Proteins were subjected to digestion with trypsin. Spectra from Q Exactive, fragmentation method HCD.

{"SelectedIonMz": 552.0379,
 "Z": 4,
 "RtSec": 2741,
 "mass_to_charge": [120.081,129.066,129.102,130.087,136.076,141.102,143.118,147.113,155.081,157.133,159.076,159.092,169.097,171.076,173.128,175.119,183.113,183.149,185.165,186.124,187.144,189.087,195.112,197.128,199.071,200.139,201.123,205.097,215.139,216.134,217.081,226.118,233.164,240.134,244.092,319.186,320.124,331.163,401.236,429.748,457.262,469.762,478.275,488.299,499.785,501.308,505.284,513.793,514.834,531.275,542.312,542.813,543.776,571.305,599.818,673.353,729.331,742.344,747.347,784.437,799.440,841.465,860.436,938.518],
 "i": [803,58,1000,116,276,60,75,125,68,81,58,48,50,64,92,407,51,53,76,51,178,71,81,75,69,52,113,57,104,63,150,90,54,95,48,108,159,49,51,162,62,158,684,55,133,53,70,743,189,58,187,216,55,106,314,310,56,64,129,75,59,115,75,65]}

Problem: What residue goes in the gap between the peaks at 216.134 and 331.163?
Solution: Here the gap is 115.029, a match for aspartate (D) with its residue mass of 115.027.

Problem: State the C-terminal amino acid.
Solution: Arginine, written R.

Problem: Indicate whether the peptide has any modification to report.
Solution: The answer is no.

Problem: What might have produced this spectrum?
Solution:
1. SKDTVSEIFGDAPGGGGSLVRR | secure, 99%

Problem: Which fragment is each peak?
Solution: imm(F) = 120.081; int(AP-CO) = 141.102; int(PG) = 155.081; int(AP) = 169.097; int(TV-CO) = 173.128; y1 = 175.119; int(TV-H2O) = 183.113; int(DT-CO) = 189.087; int(DT-H2O) = 199.071; int(TV) = 201.123; int(FG) = 205.097; b2 = 216.134; int(DT) = 217.081; int(APG) = 226.118; int(GDA) = 244.092; y10^3 = 319.186; int(FGD) = 320.124; b3 = 331.163; y8^2 = 401.236; y9^2 = 429.748; y10-NH3^2 = 469.762; y10^2 = 478.275; y11-NH3^2 = 505.284; y11^2 = 513.793; b5 = 531.275; y12^2 = 571.305; y13^2 = 599.818; y14^2 = 673.353; b7 = 747.347; y8-NH3 = 784.437; y9-NH3 = 841.465; b8 = 860.436; y10-NH3 = 938.518